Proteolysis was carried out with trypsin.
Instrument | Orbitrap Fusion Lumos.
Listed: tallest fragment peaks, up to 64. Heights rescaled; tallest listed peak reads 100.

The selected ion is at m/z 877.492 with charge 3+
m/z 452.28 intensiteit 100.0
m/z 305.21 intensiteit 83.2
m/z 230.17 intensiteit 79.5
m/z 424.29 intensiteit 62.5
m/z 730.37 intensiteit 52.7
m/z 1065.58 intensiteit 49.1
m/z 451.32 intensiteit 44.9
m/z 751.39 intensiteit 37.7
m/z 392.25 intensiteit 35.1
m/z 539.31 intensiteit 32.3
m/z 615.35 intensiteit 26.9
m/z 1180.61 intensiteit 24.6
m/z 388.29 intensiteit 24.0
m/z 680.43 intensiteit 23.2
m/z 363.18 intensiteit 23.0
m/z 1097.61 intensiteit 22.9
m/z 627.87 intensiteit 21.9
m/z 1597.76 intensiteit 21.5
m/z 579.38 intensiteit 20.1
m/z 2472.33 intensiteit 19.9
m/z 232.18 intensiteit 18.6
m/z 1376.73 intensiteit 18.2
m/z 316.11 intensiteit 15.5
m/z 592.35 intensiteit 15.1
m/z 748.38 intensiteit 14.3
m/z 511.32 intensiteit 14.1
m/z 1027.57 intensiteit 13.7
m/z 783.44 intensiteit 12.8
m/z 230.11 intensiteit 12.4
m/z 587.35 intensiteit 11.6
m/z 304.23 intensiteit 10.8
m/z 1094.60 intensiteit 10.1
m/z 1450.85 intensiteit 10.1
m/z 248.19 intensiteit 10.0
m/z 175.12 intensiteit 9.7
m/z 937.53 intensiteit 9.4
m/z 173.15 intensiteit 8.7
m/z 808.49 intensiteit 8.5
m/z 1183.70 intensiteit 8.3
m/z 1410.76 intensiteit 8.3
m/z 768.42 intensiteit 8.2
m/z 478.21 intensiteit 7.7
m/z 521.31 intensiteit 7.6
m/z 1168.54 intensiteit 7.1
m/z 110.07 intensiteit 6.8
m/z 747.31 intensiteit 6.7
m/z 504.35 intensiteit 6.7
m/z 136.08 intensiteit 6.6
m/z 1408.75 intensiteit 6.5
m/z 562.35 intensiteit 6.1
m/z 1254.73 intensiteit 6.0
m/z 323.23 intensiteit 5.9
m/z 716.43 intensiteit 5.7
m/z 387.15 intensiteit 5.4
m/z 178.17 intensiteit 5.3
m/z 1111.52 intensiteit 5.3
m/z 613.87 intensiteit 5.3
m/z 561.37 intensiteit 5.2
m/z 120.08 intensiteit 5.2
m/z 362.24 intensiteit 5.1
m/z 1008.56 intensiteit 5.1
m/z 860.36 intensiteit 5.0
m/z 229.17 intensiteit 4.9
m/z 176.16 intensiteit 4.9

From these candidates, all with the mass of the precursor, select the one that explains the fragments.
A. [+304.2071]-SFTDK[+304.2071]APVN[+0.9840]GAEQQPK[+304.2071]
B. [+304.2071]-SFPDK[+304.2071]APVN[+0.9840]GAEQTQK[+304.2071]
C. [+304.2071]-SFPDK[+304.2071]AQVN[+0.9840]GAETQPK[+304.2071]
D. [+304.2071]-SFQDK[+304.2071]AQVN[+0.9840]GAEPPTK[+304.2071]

Candidate B, [+304.2071]-SFPDK[+304.2071]APVN[+0.9840]GAEQTQK[+304.2071]. Totals of matched b and y ions: 3 for A, 18 for B, 9 for C and 3 for D.

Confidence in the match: very high
Assignments: intact tag (305.21), y7 (1065.58), y1 (451.32), b4 (751.39), b1 (392.25), b2 (539.31), y8 (1180.61), y3 (680.43), b6^2 (627.87), y2 (579.38), y10 (1376.73), b5^2 (592.35), a2 (511.32), b9^2 (783.44), b8 (1450.85), y5 (937.53), y4 (808.49), b5 (1183.70), b2-H2O (521.31), y2-NH3 (562.35), b6 (1254.73), int PDK[+304.2071]A (716.43), y2-H2O (561.37), immonium F (120.08), y6 (1008.56)